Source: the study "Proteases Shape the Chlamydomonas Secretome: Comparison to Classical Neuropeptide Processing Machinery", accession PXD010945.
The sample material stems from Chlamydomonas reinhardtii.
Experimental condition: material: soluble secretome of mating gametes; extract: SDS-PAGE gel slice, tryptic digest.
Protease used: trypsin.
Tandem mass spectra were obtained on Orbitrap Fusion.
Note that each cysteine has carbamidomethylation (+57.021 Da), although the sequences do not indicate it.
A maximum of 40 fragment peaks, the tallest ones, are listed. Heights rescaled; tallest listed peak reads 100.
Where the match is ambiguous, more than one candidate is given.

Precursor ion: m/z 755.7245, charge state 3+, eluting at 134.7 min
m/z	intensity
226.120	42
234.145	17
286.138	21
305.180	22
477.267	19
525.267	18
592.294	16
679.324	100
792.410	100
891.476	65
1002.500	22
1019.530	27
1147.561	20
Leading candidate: ATAVDALGLDYGVQVLSDATASK, 90%
Modifications: none | Precursor mass error: -0.9 ppm | Explained intensity: 96% | Protein: Isochorismatase-like domain-containing protein (CHLRE_16g674650v5, A8J3J7) | Protein positions: 141-163 | Species: Chlamydomonas reinhardtii | Precursor neutral mass: 2264.152 Da
Peak annotations: b3-H2O = 226.120, y2 = 234.145, AVD internal = 286.138, y3 = 305.180, y5 = 477.267, y6 = 592.294, y7 = 679.324, y8 = 792.410, y9 = 891.476, y10-NH3 = 1002.500, y10 = 1019.530, b12 = 1147.561